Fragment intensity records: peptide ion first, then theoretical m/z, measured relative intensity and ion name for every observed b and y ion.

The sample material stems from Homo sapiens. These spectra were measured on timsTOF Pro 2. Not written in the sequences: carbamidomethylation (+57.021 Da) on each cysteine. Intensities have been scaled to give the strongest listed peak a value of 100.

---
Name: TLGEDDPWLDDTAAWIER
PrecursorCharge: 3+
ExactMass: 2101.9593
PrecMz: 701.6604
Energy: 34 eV
mass: [417.246,423.727,516.230,603.325,631.257,674.362,728.310,736.862,745.399,846.447,914.389,961.474,1027.473,1076.501,1189.585]
abundance: [60,40,43,31,16,100,25,26,34,17,89,30,37,17,16]
annotation: ["y(3)","y(7)(2+)","b(5)","y(4)","b(6)","y(5)","b(7)","y(12)(2+)","y(6)","y(7)","b(8)","y(8)","b(9)","y(9)","y(10)"]

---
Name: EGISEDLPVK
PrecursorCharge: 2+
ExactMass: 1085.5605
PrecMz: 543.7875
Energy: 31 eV
mass: [246.181,300.155,343.234,387.187,456.318,571.345,631.257,700.388,744.341,787.420,841.394,900.504,957.525]
abundance: [31,39,65,29,34,100,23,77,18,75,31,21,20]
annotation: ["y(2)","b(3)","y(3)","b(4)","y(4)","y(5)","b(6)","y(6)","b(7)","y(7)","b(8)","y(8)","y(9)"]

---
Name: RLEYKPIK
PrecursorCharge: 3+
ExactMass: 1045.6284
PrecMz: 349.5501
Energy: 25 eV
mass: [260.197,270.192,345.700,357.250,394.227,399.235,485.345,562.298,648.408,690.393,787.446,890.535]
abundance: [14,17,25,34,16,100,23,33,16,57,19,12]
annotation: ["y(2)","b(2)","b(5)(2+)","y(3)","b(6)(2+)","b(3)","y(4)","b(4)","y(5)","b(5)","b(6)","y(7)"]

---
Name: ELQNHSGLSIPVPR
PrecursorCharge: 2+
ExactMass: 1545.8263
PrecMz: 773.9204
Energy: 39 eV
mass: [468.293,485.235,581.377,709.326,766.348,781.493,838.515,925.547,966.464]
abundance: [35,49,72,62,50,29,57,100,28]
annotation: ["y(4)","b(4)","y(5)","b(6)","b(7)","y(7)","y(8)","y(9)","b(9)"]